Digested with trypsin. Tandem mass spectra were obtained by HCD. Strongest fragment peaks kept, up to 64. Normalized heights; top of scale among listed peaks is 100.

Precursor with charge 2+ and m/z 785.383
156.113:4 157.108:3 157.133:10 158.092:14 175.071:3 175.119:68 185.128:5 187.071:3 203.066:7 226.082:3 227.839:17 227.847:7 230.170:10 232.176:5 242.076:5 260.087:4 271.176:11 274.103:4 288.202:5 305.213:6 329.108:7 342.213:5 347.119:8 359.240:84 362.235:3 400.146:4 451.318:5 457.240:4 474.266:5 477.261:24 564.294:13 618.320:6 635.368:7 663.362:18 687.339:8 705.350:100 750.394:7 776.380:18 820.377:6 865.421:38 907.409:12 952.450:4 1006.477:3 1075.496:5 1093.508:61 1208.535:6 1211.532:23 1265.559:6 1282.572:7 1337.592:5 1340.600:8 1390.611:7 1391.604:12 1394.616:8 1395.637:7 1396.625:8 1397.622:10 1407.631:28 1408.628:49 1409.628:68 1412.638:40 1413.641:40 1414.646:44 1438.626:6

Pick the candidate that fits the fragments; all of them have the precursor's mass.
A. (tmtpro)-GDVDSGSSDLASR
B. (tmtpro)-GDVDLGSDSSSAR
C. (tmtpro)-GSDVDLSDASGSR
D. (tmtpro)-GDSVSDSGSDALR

(tmtpro)-GDSVSDSGSDALR, choice D. Matched b and y ion counts: 6 for A, 6 for B, 8 for C and 20 for D.

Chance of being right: 90%
Peaks accounted for:
175.119 → y1
288.202 → y2
359.240 → y3
474.266 → y4
618.320 → y6
705.350 → y7
820.377 → y8
907.409 → y9
1006.477 → y10
1093.508 → y11
1208.535 → y12
362.235 → b1
477.261 → b2
564.294 → b3
663.362 → b4
750.394 → b5
865.421 → b6
952.450 → b7
1211.532 → b10
1282.572 → b11
157.108 → y1-H2O
158.092 → y1-NH3
271.176 → y2-NH3
342.213 → y3-NH3
457.240 → y4-NH3
687.339 → y7-H2O
1075.496 → y11-H2O
635.368 → a4
776.380 → parent-H2O^2
157.133 → int(AL-CO)
175.071 → int(DS-CO)
185.128 → int(AL)
187.071 → int(DA)
203.066 → int(DS)
242.076 → int(DSG-H2O)
260.087 → int(DSG)
274.103 → int(SDA)
347.119 → int(SDSG)
305.213 → whole tag